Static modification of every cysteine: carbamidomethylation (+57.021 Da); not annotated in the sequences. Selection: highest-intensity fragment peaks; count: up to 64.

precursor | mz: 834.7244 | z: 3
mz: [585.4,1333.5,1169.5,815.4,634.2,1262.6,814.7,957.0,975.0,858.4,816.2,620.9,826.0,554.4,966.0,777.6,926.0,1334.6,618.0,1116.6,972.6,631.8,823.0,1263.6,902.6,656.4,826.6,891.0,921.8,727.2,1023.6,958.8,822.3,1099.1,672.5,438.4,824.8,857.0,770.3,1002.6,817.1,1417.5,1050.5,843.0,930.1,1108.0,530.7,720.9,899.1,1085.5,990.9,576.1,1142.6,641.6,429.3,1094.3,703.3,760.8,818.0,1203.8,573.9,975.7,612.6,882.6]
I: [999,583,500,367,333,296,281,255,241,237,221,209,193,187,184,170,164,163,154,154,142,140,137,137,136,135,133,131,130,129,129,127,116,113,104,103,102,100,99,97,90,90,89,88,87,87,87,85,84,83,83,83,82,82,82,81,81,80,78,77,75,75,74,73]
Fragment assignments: y6 = 634.2; y8 +GS[Phospho] = 858.4; y11 +PDV = 1169.5; y11(2+) = 585.4; y12(2+) +A = 620.9; y13(2+) +A = 656.4; y18(2+) = 891.0; y20(2+) +PA = 975.0; b5 = 554.4; b10 = 1023.6; b13 +PAA = 1262.6; b13(2+) = 631.8; b14 +A = 1333.5; b17(2+) +PDV = 823.0; b22(2+) = 1085.5; y7-H3PO4 = 703.3; y20-H3PO4(2+) or b19-H2O(2+) = 926.0; b13 13C = 1263.6; b14 13C = 1334.6
Best candidate: LVVELPAGDEPAAAPDVGS[Phospho]PGM[Oxidation]ASR - 90%
Monoisotopic mass: 2501.1509 Da; Precursor mass error: +0.2 ppm; Explained intensity: 47%; Cleavages seen: 9 of 24

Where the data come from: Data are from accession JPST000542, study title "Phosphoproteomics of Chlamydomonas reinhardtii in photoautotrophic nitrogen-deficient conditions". The study asks which phosphorylation events depend on the kinase TAR1 in Chlamydomonas reinhardtii under photoautotrophic nitrogen-deficient conditions with air containing 5% CO2. Wild type, the tar1-1 mutant and a third line (C1, probably a complemented line) were sampled at 0, 0.5 and 6 h, with four replicates each, for phosphoproteomics. The sample: organism: Chlamydomonas reinhardtii; material: cells; genotype: wild type; medium: photoautotrophic, nitrogen-deficient, air with 5% CO2. Digested with trypsin. Instrument of acquisition: LTQ Orbitrap. Fragment masses are of low resolution, good to about 0.5 m/z.